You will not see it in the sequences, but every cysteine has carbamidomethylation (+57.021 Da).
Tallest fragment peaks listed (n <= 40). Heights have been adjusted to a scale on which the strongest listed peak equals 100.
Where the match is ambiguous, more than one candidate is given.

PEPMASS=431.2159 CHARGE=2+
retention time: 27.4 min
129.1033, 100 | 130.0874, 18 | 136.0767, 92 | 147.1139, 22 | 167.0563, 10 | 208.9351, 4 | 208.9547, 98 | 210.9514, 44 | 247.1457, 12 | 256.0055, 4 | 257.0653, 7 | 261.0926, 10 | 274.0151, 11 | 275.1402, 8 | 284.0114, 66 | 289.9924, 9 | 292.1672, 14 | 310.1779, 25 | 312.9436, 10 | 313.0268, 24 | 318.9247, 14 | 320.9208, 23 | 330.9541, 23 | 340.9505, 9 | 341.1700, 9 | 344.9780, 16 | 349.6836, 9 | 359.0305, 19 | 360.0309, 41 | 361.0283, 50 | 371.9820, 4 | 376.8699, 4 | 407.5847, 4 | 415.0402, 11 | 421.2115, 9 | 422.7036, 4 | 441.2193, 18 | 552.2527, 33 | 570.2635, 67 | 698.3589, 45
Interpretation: YKEMYK
Assignment confidence: very strong, 99%
PTMs: none
Formula: C40H60N8O11S
Bond coverage: 5 of 5
Stretches of unproven order: none
Interpreted peaks: 129.1033 = y_1-18 | 136.0767 = imm(Y) | 570.2635 = y_4 | 698.3589 = y_5 | 552.2527 = b_4 | 310.1779 = y_2 | 147.1139 = y_1 | 130.0874 = y_1-17 | 441.2193 = y_3 | 292.1672 = b_2 | 349.6836 = y_5(2+) | 341.1700 = y_5-17(2+) | 421.2115 = b_3 | 275.1402 = b_2-17 | 422.7036 = parent-17(2+)

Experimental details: The analysed material came from Homo sapiens. The data were collected using HCD fragmentation.